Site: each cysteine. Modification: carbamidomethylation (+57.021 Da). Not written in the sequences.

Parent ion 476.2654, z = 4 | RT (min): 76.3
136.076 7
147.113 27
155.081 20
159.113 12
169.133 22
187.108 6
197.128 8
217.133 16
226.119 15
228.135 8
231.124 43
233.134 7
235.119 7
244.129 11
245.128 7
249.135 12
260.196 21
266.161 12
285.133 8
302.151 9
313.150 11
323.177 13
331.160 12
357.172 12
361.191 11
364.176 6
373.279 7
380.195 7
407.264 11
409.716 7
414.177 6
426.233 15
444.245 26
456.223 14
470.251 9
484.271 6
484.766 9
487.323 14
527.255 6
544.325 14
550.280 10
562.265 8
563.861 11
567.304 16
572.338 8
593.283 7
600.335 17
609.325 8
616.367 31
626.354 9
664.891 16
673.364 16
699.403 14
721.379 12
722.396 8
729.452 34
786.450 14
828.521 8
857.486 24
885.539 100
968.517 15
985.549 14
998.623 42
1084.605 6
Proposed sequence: KHPFGPGPVQALEHFLK
ID confidence: almost certain, 99%
Chemical formula: C91H136N24O21; Precursor error: +0.7 ppm; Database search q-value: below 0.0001; Taxon: Streptococcus mutans; Observed mass: 1901.032 Da; Order taken from the database: K1-H2, P3-G5, P6-G7
Assignments: 147.113 y1, 857.486 y7, 260.196 y2, 567.304 b5, 673.364 y5, 968.517 y8-NH3, 456.223 internal PFGPG, 544.325 y4, 985.549 y8, 786.450 y6, 721.379 b7, 266.161 b2, 249.135 b2-NH3, 407.264 y3, 361.191 b7^2, 550.280 b5-NH3, 484.766 y8-NH3^2, 302.151 internal PFG, 409.716 b8^2, 380.195 internal LEH, 484.271 y8-H2O^2, 414.177 internal EHF, 1084.605 y9
Likely also present: VSDKIGVIENLLK [z=3] - 187.108 b2, 373.279 y3, 487.323 y4, 600.335 b6, 616.367 y5, 699.403 b7, 729.452 y6, 828.521 y7, 885.539 y8, 998.623 y9

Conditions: The sample was prepared from Streptococcus mutans serotype C. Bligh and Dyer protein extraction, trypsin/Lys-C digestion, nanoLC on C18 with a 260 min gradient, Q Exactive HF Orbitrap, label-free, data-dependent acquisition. Sample conditions: material: cytoplasmic membrane; medium: Terleckyj defined medium; genotype: wild type. Digested with trypsin. Acquisition was done on Q Exactive HF.